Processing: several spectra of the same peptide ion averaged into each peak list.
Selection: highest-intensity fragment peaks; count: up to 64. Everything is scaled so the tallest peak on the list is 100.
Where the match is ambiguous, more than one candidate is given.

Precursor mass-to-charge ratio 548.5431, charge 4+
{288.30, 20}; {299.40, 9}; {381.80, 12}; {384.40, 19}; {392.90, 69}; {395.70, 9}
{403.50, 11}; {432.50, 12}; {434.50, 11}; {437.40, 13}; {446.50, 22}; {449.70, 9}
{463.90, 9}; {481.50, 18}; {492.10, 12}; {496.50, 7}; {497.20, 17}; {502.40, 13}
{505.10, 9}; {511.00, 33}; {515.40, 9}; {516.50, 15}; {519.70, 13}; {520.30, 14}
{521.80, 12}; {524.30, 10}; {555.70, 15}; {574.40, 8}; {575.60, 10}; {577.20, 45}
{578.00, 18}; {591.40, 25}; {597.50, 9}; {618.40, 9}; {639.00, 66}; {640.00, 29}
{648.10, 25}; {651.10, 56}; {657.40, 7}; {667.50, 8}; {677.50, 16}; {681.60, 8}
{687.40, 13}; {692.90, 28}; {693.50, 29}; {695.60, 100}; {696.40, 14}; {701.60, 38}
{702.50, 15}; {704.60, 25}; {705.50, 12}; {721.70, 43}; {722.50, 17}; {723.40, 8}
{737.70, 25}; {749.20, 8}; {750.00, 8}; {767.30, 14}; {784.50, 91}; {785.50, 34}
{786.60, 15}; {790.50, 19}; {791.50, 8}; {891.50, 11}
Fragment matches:
y2	288.30
y7^2	392.90
b7^2	446.50
b4-H2O	496.50
y4	516.50
b9^2	555.70
y11^2	577.20
b11-H2O^2	639.00
b11^2	648.10
y12^2	651.10
b5	677.50
y6	687.40
b12-H2O^2	695.60
y13^2	701.60
b12^2	704.60
y7	784.50
y7 iso1	785.50
b6	790.50
b6 iso1	791.50
b7	891.50
Suggested sequence: IREDYLTFAGQLPGNLDIR - 99%
Chemical formula: C98H155N27O30; Calculated mass: 2190.1433 Da; Bond coverage: 10 of 18; Source protein: Sulfate adenylyltransferase subunit 1 (cysN, P23845); Taxon: Escherichia coli; Residues the ladder does not order: I1-Y5, G10-Q11, G14-N15, L16-D17, I18-R19

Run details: Biological source: Escherichia coli. Ions fragmented via CID. MS2 resolution: low (0.5 m/z tolerance).